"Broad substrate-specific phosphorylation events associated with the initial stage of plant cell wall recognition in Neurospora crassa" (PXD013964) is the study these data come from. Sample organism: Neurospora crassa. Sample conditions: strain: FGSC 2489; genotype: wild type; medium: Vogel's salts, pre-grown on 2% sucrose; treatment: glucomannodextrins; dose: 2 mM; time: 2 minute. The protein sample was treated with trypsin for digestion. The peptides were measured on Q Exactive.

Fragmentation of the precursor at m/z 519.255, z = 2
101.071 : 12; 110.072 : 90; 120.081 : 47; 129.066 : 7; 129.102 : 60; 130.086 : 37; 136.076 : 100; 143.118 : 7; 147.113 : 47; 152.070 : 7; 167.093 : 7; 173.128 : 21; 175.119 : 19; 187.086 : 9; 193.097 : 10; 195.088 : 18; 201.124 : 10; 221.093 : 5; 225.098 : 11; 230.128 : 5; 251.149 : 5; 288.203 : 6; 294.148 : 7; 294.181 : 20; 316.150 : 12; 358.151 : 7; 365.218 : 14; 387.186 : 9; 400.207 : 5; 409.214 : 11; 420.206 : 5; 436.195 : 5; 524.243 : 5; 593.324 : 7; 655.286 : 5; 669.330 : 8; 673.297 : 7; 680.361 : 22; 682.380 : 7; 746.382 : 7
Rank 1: YGHSLDAFK, firm
Mods: none
Elemental formula: C48H68N12O14
Calculated monoisotopic mass: 1036.4978 Da
Bonds covered: 6 of 8
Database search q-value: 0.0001
Source protein: Eukaryotic translation initiation factor 2 subunit alpha (NCU08277, Q7S8J0)
Stretches of unproven order: Y1-G2, L5-D6
Explained peaks:
- imm Y, 136.076
- imm H, 110.072
- y1-18, 129.102
- y1, 147.113
- imm F, 120.081
- y1-17, 130.086
- y6, 680.361
- int SL-28, 173.128
- y2, 294.181
- int GH, 195.088
- y3, 365.218
- int SLD, 316.150
- int HS, 225.098
- y7(2+), 409.214
- a2, 193.097
- int SL, 201.124
- int SLDA, 387.186
- int GH-28, 167.093
- b6, 673.297
- b3, 358.151
- y5, 593.324
- b6-18, 655.286
- y7-18(2+), 400.207
- b2, 221.093